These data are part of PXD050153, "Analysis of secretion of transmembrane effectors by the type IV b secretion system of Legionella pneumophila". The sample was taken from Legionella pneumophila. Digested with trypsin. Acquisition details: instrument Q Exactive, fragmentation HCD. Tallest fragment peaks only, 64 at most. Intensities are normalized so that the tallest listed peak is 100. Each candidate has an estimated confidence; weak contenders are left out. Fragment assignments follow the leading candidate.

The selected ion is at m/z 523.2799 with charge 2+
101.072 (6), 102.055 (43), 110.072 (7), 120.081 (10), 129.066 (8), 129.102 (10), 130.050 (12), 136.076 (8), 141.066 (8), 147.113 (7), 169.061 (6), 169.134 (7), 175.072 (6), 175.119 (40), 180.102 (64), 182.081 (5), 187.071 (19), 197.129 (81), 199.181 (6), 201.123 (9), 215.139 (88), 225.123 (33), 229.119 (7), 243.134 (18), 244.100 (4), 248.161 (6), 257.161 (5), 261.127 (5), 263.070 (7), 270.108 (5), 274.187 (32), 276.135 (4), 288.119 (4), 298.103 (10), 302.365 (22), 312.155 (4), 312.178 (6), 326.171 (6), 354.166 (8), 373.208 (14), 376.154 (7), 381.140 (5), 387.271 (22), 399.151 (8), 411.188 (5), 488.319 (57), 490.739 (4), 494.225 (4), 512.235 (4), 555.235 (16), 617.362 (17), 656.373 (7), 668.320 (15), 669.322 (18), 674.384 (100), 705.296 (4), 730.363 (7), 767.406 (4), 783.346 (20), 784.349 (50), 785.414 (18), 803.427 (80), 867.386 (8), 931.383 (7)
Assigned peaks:
175.119,y_1 +R
274.187,y_2 +V
387.271,y_3 +I
488.319,y_4 +T
617.362,y_5 +E
674.384,y_6 +G
803.427,y_7 +E
243.134,b_2 +EL
257.161,y_2-NH3
656.373,y_6-H2O
785.414,y_7-H2O
225.123,b_2-H2O
354.166,b_3-H2O
411.188,b_4-H2O
102.055,a_1
215.139,a_2
169.061,int EG-H2O
187.071,int EG
270.108,int GET-H2O
288.119,int GET
Matches:
#1 ELEGETIVR (99%)
PTMs: none | Mass error: +0.1 ppm | Share of listed intensity explained: 53% | Source protein: NADH-quinone oxidoreductase subunit D (nuoD, Q5ZRU1) | Protein positions: 27-35 | Organism: Legionella pneumophila | Measured neutral mass: 1044.545 Da